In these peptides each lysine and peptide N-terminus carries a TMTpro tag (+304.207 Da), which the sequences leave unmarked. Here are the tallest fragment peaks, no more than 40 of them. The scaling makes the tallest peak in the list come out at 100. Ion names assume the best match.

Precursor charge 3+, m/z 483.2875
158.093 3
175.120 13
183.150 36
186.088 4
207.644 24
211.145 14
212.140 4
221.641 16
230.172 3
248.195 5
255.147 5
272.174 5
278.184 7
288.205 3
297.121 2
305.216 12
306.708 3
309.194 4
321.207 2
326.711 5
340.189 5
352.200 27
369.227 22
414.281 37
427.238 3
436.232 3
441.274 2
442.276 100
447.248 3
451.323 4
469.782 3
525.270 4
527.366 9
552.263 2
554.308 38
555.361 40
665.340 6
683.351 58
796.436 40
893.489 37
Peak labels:
y1 +R	175.120
y2 +P	272.174
y3 +P	369.227
y5 +GQ	554.308
y6 +E	683.351
y7 +L	796.436
y8 +P	893.489
y8++	447.248
b1 +H	442.276
b1++	221.641
b2 +L	555.361
b2++	278.184
b3++ +P	326.711
y1-NH3	158.093
y2-NH3	255.147
y3-NH3	352.200
y6-H2O	665.340
a1	414.281
a2	527.366
internal-LP-CO	183.150
internal-GQ	186.088
internal-LP	211.145
internal-PLE	340.189
internal-PLEGQ	525.270
whole tag	305.216
Best match: HLPLEGQPPR
P(correct): 99%
Mass error: +9.6 ppm
Backbone bonds with an ion: 8 of 9
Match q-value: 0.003
Protein match: Polycystin-2 (Pkd2, O35245)
Measured neutral mass: 1446.841 Da

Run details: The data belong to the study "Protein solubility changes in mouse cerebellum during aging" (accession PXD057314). The biological source of the sample is Mus musculus. Recorded for this sample: run type: fraction series; material: cerebellum; fraction: 64. The peptides come from proteins digested with trypsin. MS2 spectra: HCD, acquired on Orbitrap Exploris 480.